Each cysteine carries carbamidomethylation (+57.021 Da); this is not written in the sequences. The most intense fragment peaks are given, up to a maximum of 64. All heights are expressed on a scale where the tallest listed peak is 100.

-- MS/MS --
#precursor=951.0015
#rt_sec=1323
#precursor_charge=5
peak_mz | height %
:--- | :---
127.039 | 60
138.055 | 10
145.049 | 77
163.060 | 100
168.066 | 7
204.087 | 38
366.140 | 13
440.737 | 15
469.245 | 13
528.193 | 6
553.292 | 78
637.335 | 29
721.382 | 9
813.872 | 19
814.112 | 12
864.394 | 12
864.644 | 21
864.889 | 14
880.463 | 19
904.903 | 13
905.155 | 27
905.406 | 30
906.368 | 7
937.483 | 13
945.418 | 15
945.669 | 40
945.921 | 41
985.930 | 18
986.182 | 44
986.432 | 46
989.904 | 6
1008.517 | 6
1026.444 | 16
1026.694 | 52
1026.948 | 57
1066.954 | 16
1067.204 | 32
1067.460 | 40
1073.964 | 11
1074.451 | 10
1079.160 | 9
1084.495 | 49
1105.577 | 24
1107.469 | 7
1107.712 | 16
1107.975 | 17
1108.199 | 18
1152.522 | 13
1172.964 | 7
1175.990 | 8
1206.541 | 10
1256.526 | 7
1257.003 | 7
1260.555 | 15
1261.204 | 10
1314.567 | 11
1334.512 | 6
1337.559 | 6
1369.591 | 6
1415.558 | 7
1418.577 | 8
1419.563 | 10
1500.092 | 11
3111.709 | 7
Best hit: DSEAFCHRN(+1702.58)CSAATPAPAPAGPASHAELR
P(correct): 90%
PTMs: an N-glycan of composition HexNAc2Hex8 on N9
Calculated monoisotopic mass: 4749.9540 Da
Protein's organism: Mus musculus
Neutral mass: 4749.971 Da
Fragment annotation: y8 880.463; y8(2+) 440.737; y9 937.483; y9(2+) 469.245; y10 1008.517; y11 1105.577; y11(2+) 553.292; y13(2+) 637.335; y15(2+) 721.382; HexNAc fragment 138.055; HexNAc-2H2O 168.066; HexNAc 204.087; HexHexNAc 366.140; Hex2HexNAc 528.193; Y2(4+) 864.394; Y3(4+) 904.903; Y4(4+) 945.418; Y5(4+) 985.930; Y1(3+) 1084.495; Y2(4+) iso1 864.644; Y2(4+) iso2 864.889; Y3(4+) iso1 905.155; Y3(4+) iso2 905.406; Y4(4+) iso1 945.669; Y4(4+) iso2 945.921; Y5(4+) iso1 986.182; Y5(4+) iso2 986.432

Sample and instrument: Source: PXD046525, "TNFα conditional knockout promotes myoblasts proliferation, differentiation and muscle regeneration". The sample is from Mus musculus. Experimental condition: material: primary myoblasts; genotype: floxed control (Tnf flox); time: 2 days differentiation; extract: cytoplasmic protein fraction. Proteins were digested with trypsin. Measured on Orbitrap Exploris 480 (HCD).